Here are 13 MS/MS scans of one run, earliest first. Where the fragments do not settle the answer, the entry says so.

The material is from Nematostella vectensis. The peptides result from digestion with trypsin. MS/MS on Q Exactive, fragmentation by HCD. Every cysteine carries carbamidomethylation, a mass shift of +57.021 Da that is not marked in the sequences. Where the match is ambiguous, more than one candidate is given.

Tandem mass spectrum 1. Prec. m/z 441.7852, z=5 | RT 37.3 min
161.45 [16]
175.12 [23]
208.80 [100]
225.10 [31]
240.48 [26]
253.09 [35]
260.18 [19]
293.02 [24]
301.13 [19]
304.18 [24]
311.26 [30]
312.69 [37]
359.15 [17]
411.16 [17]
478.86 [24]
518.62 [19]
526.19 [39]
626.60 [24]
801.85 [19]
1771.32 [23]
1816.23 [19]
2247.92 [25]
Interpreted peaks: 175.12: y1 | 312.69: y4²⁺ | 208.80: y4³⁺ | 225.10: b2 | 411.16: b4 | 526.19: b5 | 304.18: y4-NH3²⁺ | 253.09: DH internal
Assignment: HSADDLDHDDDDDDHRRR
Reliability: 90%
Not ruled out: none found
Order taken from the database: H1-S2, A3-D4, L6-D14, H15-R17

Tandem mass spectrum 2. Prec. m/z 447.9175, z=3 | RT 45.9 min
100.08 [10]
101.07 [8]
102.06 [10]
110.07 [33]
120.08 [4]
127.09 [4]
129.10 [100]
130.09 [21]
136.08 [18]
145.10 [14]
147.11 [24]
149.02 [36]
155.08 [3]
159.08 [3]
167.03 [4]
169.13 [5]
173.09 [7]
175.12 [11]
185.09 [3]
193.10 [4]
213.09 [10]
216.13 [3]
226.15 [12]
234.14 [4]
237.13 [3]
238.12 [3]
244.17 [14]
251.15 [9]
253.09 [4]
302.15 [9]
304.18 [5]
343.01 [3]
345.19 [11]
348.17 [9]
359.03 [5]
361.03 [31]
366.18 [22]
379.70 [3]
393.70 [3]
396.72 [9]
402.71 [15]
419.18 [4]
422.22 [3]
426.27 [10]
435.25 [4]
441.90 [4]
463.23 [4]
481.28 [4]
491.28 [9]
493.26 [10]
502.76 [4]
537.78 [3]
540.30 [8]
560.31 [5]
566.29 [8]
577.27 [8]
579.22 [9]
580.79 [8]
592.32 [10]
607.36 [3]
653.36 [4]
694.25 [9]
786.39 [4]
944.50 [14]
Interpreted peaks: 147.11: y1 | 234.14: y2 | 422.22: y4 | 493.26: y5 | 592.32: y6 | 345.19: y7²⁺ | 944.50: y10 | 173.09: b2 | 653.36: b7 | 129.10: y1-H2O | 130.09: y1-NH3 | 216.13: y2-H2O | 155.08: b2-H2O | 145.10: a2
Assignment: ATPKPSAPVASTSK
Reliability: 99%
Not ruled out: none found
Order taken from the database: A1-T2, P3-K4, P5-A7, S11-T12

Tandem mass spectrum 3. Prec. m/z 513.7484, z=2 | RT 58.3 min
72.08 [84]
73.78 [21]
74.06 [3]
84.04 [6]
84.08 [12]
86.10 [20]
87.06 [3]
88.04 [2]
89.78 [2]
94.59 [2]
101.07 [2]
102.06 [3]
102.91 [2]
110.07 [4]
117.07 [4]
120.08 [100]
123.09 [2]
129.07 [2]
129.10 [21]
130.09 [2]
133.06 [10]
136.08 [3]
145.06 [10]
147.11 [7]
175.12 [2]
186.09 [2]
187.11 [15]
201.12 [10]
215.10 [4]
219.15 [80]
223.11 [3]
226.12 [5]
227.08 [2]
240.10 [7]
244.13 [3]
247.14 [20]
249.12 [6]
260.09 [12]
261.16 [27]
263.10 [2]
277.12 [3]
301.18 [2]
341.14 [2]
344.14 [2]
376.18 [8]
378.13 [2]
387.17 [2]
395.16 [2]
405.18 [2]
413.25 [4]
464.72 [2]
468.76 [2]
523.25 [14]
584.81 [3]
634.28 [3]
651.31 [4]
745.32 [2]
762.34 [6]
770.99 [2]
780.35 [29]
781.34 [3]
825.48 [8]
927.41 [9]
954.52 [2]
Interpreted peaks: 147.11: y1 | 261.16: y2 | 523.25: y4 | 780.35: y6 | 927.41: y7 | 247.14: b2 | 376.18: b3 | 651.31: b5 | 129.10: y1-H2O | 130.09: y1-NH3 | 244.13: y2-NH3 | 762.34: y6-H2O | 219.15: a2 | 249.12: FE-CO internal | 263.10: FD internal | 277.12: FE internal | 387.17: FEQ-H2O internal | 405.18: FEQ internal | 72.08: V immonium | 84.04: E-H2O immonium | 84.08: K-NH3 immonium | 87.06: N immonium | 88.04: D immonium | 101.07: Q immonium | 102.06: E immonium | 120.08: F immonium
Assignment: VFEQFDNK
Reliability: 99%
Not ruled out: none found
Order taken from the database: none

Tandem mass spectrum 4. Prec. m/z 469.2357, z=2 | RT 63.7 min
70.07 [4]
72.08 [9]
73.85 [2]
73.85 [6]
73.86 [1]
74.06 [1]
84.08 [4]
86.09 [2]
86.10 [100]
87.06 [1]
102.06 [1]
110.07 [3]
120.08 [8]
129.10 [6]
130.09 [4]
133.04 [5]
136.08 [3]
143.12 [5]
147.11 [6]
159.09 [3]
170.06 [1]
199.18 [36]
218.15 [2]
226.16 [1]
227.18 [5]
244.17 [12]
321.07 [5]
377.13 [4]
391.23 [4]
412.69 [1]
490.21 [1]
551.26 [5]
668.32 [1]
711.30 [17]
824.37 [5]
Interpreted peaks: 147.11: y1 | 244.17: y2 | 391.23: y3 | 551.26: y4 | 711.30: y5 | 824.37: y6 | 412.69: y6²⁺ | 227.18: b2 | 129.10: y1-H2O | 130.09: y1-NH3 | 226.16: y2-H2O | 199.18: a2 | 321.07: CC internal | 70.07: P immonium | 84.08: K-NH3 immonium | 86.10: L/I immonium | 120.08: F immonium | 133.04: C(cam) immonium
Assignment: LLCCFPK
Reliability: 99%
Not ruled out: none found
Order taken from the database: none

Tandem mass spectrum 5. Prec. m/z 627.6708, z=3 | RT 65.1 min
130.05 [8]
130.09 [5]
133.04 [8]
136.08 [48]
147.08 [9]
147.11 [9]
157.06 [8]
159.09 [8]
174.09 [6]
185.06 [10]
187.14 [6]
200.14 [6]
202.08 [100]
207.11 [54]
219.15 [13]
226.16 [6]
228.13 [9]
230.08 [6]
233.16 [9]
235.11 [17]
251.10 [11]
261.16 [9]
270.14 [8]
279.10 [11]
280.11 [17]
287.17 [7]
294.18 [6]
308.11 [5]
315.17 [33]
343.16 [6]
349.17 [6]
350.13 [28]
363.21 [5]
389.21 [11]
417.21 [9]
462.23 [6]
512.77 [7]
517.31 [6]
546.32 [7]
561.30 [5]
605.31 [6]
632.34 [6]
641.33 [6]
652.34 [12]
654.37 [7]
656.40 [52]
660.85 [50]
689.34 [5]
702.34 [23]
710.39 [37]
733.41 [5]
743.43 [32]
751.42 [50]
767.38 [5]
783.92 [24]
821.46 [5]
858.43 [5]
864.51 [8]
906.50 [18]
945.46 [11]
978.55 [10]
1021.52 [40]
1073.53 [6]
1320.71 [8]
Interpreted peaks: 147.11: y1 | 389.21: y4 | 517.31: y5 | 654.37: y6 | 751.42: y7 | 864.51: y8 | 978.55: y9 | 546.32: y10²⁺ | 632.34: y12²⁺ | 1320.71: y13 | 660.85: y13²⁺ | 710.39: y14²⁺ | 783.92: y15²⁺ | 202.08: b2 | 315.17: b3 | 462.23: b4 | 561.30: b5 | 130.09: y1-NH3 | 200.14: y2-H2O | 652.34: y13-NH3²⁺ | 185.06: b2-NH3 | 174.09: a2 | 287.17: a3 | 228.13: NI internal | 230.08: GGD internal | 233.16: IF-CO internal | 261.16: IF internal | 343.16: DLN internal | 363.21: PHK internal | 605.31: PHKGNA internal
Assignment: SNIFVGGDLNLPHKGNAK
Reliability: 99%
Not ruled out: none found
Order taken from the database: S1-N2, G7-D8, G15-A17

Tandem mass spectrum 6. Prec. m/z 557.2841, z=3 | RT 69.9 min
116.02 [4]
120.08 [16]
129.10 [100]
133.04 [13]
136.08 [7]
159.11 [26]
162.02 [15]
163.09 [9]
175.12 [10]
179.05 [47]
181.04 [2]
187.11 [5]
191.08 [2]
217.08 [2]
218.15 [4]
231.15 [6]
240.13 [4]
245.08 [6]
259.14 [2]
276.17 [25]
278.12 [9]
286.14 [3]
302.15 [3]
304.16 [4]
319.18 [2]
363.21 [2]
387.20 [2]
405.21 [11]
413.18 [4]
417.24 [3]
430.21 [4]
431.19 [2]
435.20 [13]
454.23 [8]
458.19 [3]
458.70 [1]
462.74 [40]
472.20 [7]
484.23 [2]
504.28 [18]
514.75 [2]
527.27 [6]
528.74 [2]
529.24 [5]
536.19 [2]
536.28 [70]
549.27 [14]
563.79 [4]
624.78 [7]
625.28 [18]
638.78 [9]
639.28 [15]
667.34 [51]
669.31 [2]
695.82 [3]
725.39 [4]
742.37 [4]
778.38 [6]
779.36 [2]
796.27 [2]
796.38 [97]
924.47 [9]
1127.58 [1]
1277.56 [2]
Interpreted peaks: 218.15: y2 | 725.39: y6 | 563.79: y10²⁺ | 742.37: y13²⁺ | 187.11: b2 | 129.10: y1-H2O | 159.11: a2
Assignment: SVDELSSQVHQLEAK
Reliability: 90%
Not ruled out: none found
Order taken from the database: S1-V2, D3-L5, S6-V9, H10-E13, A14-K15

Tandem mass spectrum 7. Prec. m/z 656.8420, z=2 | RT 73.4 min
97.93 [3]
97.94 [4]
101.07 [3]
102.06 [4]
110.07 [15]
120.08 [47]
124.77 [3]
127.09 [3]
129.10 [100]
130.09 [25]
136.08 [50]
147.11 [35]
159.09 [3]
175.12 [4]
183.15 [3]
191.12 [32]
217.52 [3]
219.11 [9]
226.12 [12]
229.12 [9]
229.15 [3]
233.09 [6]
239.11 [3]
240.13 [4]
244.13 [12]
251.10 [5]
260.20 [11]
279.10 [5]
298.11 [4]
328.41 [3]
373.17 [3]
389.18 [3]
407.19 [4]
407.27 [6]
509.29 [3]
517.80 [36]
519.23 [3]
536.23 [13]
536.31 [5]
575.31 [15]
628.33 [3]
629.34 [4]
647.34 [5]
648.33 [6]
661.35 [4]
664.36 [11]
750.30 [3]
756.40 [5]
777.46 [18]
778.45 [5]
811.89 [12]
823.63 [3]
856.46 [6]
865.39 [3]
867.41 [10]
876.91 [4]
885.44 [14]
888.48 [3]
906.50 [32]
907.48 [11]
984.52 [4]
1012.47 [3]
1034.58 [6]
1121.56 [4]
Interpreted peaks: 147.11: y1 | 260.20: y2 | 407.27: y3 | 536.31: y4 | 664.36: y5 | 777.46: y6 | 906.50: y7 | 1034.58: y8 | 517.80: y8²⁺ | 575.31: y9²⁺ | 279.10: b2 | 407.19: b3 | 536.23: b4 | 129.10: y1-H2O | 130.09: y1-NH3 | 647.34: y5-NH3 | 888.48: y7-H2O | 509.29: y8-NH3²⁺ | 389.18: b3-H2O | 251.10: a2 | 648.33: parent-NH3²⁺ | 244.13: DK internal | 373.17: DKE internal | 101.07: Q immonium | 102.06: E immonium | 120.08: F immonium | 136.08: Y immonium
Assignment: YDKEIQEFLK
Reliability: 99%
Not ruled out: none found
Order taken from the database: none

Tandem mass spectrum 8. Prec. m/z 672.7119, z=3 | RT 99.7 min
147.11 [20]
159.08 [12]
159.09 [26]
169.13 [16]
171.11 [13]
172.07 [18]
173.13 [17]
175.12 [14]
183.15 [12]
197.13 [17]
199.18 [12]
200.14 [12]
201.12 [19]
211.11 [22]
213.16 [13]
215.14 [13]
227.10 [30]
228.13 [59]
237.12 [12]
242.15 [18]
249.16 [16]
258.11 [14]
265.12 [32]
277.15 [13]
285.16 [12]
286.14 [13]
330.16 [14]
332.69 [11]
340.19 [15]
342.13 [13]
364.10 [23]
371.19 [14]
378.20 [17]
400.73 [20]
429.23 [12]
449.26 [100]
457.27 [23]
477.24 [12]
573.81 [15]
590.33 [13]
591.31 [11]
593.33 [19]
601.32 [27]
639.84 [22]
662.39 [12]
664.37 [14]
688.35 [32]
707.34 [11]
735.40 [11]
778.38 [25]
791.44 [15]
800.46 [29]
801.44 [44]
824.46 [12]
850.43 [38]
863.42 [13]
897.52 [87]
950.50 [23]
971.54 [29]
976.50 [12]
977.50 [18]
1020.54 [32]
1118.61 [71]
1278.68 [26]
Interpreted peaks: 147.11: y1 | 591.31: y9²⁺ | 1278.68: y10 | 639.84: y10²⁺ | 200.14: b2
Assignment: AKGLAPSLPEDLYCLIKK
Reliability: 90%
Not ruled out: none found
Order taken from the database: A1-K2, G3-L8, E10-K17

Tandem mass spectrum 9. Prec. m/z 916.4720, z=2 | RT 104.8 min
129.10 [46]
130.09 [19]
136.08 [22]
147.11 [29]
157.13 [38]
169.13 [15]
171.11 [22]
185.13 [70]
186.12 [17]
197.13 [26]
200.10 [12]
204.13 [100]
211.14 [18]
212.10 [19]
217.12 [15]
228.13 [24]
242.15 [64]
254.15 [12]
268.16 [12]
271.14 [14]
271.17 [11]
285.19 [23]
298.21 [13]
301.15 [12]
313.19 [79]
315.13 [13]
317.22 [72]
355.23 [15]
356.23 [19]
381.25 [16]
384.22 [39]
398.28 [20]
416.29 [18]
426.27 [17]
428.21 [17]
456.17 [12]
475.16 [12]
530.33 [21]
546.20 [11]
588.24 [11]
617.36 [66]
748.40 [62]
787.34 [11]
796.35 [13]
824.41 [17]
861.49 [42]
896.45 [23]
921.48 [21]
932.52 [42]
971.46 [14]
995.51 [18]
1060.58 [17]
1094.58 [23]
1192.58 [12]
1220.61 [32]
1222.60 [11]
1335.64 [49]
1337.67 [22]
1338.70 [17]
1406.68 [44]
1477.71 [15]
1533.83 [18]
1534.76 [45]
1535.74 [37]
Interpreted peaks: 147.11: y1 | 204.13: y2 | 317.22: y3 | 416.29: y4 | 530.33: y5 | 617.36: y6 | 748.40: y7 | 861.49: y8 | 932.52: y9 | 1060.58: y10 | 1220.61: y11 | 1335.64: y12 | 1406.68: y13 | 1477.71: y14 | 824.41: y16²⁺ | 185.13: b2 | 298.21: b3 | 355.23: b4 | 426.27: b5 | 971.46: b10 | 129.10: y1-H2O | 130.09: y1-NH3 | 186.12: y2-H2O | 398.28: y4-H2O | 157.13: a2 | 171.11: IG internal | 200.10: QA internal | 242.15: AIG internal | 301.15: SNV internal | 313.19: QAL internal | 315.13: GAAD internal | 384.22: NVIG internal | 475.16: ADCQ internal
Assignment: LAIGAADCQALMSNVIGK
Reliability: 99%
Not ruled out: none found
Order taken from the database: L1-A2

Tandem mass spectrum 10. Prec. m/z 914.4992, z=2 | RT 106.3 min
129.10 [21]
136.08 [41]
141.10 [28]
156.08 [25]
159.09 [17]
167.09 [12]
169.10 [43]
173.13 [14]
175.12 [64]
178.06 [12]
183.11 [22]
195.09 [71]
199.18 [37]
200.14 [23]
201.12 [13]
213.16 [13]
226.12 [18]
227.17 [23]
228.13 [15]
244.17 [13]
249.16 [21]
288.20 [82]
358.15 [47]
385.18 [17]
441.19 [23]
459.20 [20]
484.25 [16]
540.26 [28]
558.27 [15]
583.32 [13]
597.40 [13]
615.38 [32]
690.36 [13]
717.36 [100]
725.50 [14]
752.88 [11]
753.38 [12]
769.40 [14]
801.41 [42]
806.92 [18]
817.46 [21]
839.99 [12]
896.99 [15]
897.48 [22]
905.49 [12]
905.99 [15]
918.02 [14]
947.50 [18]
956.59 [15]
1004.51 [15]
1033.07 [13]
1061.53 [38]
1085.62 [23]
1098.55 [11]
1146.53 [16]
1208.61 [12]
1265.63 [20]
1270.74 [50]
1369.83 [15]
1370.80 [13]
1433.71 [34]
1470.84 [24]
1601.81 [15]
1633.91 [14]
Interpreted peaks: 175.12: y1 | 615.38: y5 | 956.59: y8 | 1085.62: y9 | 1270.74: y11 | 1369.83: y12 | 1470.84: y13 | 1633.91: y14 | 817.46: y14²⁺ | 195.09: b2 | 358.15: b3 | 459.20: b4 | 558.27: b5 | 441.19: b4-H2O | 540.26: b5-H2O | 484.25: b9-H2O²⁺ | 167.09: a2 | 905.49: parent-H2O²⁺ | 905.99: parent-NH3²⁺ | 136.08: Y immonium
Assignment: GHYTVGKEIIDLVLDR
Reliability: 50%
Not ruled out: GHYTVGKELIDLVLDR, 50%
These differ only by I and L, which have the same mass.

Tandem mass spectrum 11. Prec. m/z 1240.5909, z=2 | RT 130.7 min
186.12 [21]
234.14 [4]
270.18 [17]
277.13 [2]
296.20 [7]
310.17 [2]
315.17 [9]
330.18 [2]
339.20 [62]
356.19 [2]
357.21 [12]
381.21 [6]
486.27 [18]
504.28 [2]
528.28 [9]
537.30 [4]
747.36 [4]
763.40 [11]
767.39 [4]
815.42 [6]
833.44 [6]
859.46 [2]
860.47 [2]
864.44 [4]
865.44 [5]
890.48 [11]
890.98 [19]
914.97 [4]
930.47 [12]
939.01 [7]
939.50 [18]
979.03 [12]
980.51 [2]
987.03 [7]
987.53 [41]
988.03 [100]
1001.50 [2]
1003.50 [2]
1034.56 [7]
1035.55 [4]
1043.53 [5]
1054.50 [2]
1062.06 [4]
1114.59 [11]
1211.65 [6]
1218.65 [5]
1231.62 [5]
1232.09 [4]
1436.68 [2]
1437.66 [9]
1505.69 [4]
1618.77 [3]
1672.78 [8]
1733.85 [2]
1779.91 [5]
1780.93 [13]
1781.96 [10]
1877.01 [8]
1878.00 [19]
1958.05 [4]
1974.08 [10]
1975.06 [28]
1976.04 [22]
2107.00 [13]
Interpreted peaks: 234.14: y2 | 381.21: y3 | 528.28: y4 | 815.42: y7 | 930.47: y8 | 1043.53: y9 | 1114.59: y10 | 1618.77: y14 | 1733.85: y15 | 2107.00: y18 | 747.36: b7 | 1437.66: b13 | 356.19: b4-H2O | 1232.09: parent-NH3²⁺
Assignment: STGKPFEDDEFLAIDSSIFFSK
Reliability: 90%
Not ruled out: none found
Order taken from the database: S1-K4, P5-E7, D9-L12, S16-I18, S21-K22

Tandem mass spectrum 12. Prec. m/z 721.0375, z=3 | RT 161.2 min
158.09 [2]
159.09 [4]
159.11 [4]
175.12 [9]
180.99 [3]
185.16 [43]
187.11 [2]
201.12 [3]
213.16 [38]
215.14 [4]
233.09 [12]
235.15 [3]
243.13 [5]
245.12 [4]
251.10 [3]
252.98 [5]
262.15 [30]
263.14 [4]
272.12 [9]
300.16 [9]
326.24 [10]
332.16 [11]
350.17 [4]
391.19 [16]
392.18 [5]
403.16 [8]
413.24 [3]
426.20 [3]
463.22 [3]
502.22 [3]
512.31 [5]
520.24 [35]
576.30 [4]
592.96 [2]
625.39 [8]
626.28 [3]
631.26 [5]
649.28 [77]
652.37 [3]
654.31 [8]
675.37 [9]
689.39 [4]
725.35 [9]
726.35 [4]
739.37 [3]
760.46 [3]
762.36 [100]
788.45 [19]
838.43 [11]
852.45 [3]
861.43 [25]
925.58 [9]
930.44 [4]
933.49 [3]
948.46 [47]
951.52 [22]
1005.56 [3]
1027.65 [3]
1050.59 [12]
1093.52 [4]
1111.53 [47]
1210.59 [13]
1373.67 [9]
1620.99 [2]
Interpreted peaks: 175.12: y1 | 262.15: y2 | 391.19: y3 | 520.24: y4 | 649.28: y5 | 762.36: y6 | 861.43: y7 | 948.46: y8 | 1111.53: y9 | 1210.59: y10 | 1373.67: y11 | 213.16: b2 | 326.24: b3 | 512.31: b5 | 625.39: b6 | 788.45: b7 | 951.52: b8 | 1050.59: b9 | 158.09: y1-NH3 | 245.12: y2-NH3 | 502.22: y4-H2O | 631.26: y5-H2O | 930.44: y8-H2O | 1093.52: y9-H2O | 185.16: a2 | 760.46: a7 | 159.11: SV-CO internal | 187.11: SV internal | 215.14: LE-CO internal | 233.09: YS-H2O internal | 235.15: YV-CO internal | 243.13: LE internal | 251.10: YS internal | 263.14: YV internal | 300.16: LAD internal | 332.16: VYS-H2O internal | 350.17: VYS internal | 392.18: DLY internal | 426.20: YYV internal | 463.22: ADLY internal
Assignment: VLLADLYYVYSVLEEESR
Reliability: 99%
Not ruled out: none found
Order taken from the database: V1-L2, A4-D5

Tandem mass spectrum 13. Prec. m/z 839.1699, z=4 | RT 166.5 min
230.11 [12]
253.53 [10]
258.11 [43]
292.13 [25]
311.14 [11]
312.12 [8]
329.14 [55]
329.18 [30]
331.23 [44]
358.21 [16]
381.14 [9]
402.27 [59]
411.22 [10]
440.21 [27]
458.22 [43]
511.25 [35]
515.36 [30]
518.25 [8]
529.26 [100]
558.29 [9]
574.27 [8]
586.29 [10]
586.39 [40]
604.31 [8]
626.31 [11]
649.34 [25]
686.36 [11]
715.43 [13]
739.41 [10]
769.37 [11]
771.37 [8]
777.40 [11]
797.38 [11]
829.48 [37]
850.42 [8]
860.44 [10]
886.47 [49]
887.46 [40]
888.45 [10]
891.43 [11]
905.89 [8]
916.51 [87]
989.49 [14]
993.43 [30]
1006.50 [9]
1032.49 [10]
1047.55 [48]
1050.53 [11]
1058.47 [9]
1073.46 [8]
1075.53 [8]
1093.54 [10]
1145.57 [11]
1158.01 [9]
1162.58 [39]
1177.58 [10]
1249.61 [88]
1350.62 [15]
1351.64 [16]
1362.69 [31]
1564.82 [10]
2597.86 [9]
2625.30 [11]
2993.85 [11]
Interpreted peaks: 331.23: y3 | 402.27: y4 | 515.36: y5 | 586.39: y6 | 715.43: y7 | 829.48: y8 | 916.51: y9 | 1047.55: y10 | 1162.58: y11 | 1249.61: y12 | 1362.69: y13 | 329.18: b3 | 458.22: b4 | 529.26: b5 | 886.47: b8 | 1177.58: b10 | 440.21: b4-H2O | 511.25: b5-H2O | 230.11: TQ internal | 258.11: QE internal | 292.13: YQ internal | 311.14: QEA-H2O internal | 329.14: QEA internal | 358.21: PLF internal | 411.22: EAPL internal | 649.34: PLFYQ internal
Assignment: SLQEAPLFYQGATQSAADLLSDMSNEALAIAK
Reliability: 99%
Not ruled out: none found
Order taken from the database: S1-Q3, P6-F8, Y9-Q10, G11-L19, I30-K32